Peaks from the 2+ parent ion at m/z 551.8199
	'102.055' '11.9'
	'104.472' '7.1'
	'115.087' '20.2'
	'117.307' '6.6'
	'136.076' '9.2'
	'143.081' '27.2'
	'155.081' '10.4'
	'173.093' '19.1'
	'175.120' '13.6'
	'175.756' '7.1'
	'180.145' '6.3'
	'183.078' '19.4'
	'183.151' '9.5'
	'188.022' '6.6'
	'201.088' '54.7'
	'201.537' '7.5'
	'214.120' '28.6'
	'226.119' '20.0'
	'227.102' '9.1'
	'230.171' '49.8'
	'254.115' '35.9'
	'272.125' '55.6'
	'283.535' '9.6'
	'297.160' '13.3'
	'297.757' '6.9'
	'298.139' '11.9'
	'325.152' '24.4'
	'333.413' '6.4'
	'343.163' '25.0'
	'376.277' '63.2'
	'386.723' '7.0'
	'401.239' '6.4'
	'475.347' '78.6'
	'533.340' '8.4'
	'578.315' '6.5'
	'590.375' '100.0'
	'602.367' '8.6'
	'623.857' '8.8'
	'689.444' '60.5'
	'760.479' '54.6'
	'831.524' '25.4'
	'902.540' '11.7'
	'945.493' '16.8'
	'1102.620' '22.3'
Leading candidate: EAAAAVDVK(tmt) - firm
Error: +1.8 ppm
Explained intensity: 75%
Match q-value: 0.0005
Protein match: Disco-interacting protein 2 homolog B (Dip2b, Q3UH60)
Location: 1115-1123
Measured neutral mass: 1101.625 Da
Order not fixed by the main ion series: E1-A2
Ions assigned: {"a1": 102.055, "internal AA-CO": 115.087, "internal AA": 143.081, "a2": 173.093, "b2-H2O": 183.078, "b2": 201.088, "internal AAA": 214.120, "whole tag": 230.171, "b3-H2O": 254.115, "b3": 272.125, "b4-H2O": 325.152, "b4": 343.163, "y1": 376.277, "y2": 475.347, "y3": 590.375, "y4": 689.444, "y5": 760.479, "y6": 831.524}

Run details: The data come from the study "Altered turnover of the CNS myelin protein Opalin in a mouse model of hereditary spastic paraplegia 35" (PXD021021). Sample: Mus musculus. The sample: material: brain myelin; mixed conditions: wild type and FA2H knockout at 6, 13 and 17 months. Proteins were digested with trypsin. Instrument of acquisition: LTQ Orbitrap Velos. Note that fragments of known charge are reported as if singly charged.